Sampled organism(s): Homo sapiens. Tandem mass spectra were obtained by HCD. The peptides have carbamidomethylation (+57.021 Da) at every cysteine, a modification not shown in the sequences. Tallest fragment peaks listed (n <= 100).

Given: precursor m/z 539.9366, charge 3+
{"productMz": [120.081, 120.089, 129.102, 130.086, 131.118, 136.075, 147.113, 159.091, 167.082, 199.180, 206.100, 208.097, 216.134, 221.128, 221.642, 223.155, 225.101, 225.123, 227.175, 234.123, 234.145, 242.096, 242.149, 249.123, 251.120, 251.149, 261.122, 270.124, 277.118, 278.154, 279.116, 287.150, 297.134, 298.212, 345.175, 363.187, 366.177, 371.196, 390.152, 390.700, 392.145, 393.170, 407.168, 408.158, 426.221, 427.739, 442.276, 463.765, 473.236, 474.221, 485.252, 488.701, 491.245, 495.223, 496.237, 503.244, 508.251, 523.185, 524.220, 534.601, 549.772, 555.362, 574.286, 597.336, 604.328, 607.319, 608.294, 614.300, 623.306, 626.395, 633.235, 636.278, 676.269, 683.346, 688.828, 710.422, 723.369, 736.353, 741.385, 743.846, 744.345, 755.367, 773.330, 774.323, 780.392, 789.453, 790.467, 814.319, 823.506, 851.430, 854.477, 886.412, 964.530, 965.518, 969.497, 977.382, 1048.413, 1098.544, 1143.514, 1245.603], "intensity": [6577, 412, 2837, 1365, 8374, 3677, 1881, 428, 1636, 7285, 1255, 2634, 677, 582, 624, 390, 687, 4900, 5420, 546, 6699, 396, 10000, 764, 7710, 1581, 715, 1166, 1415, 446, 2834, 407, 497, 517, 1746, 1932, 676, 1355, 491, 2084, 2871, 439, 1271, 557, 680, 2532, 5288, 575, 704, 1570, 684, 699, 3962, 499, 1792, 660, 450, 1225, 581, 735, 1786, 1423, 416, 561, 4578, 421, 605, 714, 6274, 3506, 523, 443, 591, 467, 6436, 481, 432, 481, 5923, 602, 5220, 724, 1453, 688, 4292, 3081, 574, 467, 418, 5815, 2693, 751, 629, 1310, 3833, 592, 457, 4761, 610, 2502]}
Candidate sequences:
- LQMFEDLHIQESK	confident, 99%
Elemental formula: C71H112N18O23S
Monoisotopic mass: 1616.7868 Da
Matched intensity: 58%
Bonds covered: 11 of 12
Residues the ladder does not order: L1-Q2
Ions assigned:
mz,ion
120.081,immonium F
129.102,y1-H2O
130.086,y1-NH3
147.113,y1
216.134,y2-H2O
223.155,internal LH-CO
225.123,b2-NH3
234.145,y2
242.149,b2
249.123,internal FE-CO
251.120,internal MF-CO
251.149,internal LH
277.118,internal FE
279.116,internal MF
345.175,y3-H2O
363.187,y3
366.177,internal DLH
371.196,y6²⁺
392.145,internal FED
408.158,internal MFE
427.739,y7²⁺
473.236,y4-H2O
474.221,y4-NH3
485.252,y8²⁺
491.245,y4
508.251,internal HIQE
523.185,internal MFED
549.772,y9²⁺
604.328,y5
614.300,y10-H2O²⁺
623.306,y10²⁺
688.828,y11²⁺
723.369,y6-H2O
736.353,b12²⁺
741.385,y6
743.846,y12-H2O²⁺
744.345,y12-NH3²⁺
854.477,y7
969.497,y8
1098.544,y9
1245.603,y10